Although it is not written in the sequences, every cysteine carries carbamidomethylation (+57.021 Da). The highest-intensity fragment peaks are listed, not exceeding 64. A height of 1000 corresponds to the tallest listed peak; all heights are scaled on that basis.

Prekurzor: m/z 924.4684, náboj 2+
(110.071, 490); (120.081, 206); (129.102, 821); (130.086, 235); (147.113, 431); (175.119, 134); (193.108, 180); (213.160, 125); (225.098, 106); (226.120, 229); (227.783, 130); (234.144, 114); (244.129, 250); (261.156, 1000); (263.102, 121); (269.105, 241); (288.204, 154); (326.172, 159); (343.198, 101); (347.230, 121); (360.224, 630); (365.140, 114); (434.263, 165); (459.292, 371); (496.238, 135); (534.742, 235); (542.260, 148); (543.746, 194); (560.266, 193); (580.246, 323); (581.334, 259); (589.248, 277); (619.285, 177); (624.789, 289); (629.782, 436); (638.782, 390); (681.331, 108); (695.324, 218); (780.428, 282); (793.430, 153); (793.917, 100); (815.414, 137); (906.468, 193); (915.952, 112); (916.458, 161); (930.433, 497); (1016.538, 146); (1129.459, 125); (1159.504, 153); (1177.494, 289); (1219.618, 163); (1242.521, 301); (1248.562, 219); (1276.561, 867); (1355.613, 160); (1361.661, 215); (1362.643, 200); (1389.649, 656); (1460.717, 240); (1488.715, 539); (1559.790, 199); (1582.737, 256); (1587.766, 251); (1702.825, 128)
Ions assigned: 147.113 (y1); 261.156 (y2); 360.224 (y3); 459.292 (y4); 793.430 (y14 2+); 263.102 (b2); 619.285 (b5); 815.414 (b7); 930.433 (b8); 1177.494 (b10); 589.248 (b10 2+); 1276.561 (b11); 638.782 (b11 2+); 1389.649 (b12); 695.324 (b12 2+); 1488.715 (b13); 1587.766 (b14); 129.102 (y1-H2O); 130.086 (y1-NH3); 244.129 (y2-NH3); 343.198 (y3-NH3); 580.246 (b10-H2O 2+); 629.782 (b11-H2O 2+); 1248.562 (a11); 1460.717 (a13); 1559.790 (a14); 915.952 (precursor-NH3 2+); 213.160 (VI internal); 120.081 (imm. F); 916.458 (precursor-NH3 2+ iso1)
Best candidate: FDAERPVDCSVIVVNK [secure]
Mods: only the fixed ones; Chemical formula: C80H130N22O26S; Theoretical neutral mass: 1846.9247 Da; Precursor error: -1.3 ppm; Share of listed intensity explained: 62%; Organism: Mus musculus; Precursor neutral mass: 1846.922 Da; Residues whose order the peaks leave open: F1-D2, A3-R5, P6-V7, C9-S10

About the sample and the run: Sample organism: Mus musculus. FASP digestion (TCEP reduction, iodoacetamide alkylation, trypsin/LysC), C18 StageTip desalting; nanoLC on 50 cm C18 column, 150 min gradient, Orbitrap Exploris 480, data-dependent HCD acquisition, label-free quantification. Digested with trypsin. Acquisition: HCD on Orbitrap Exploris 480.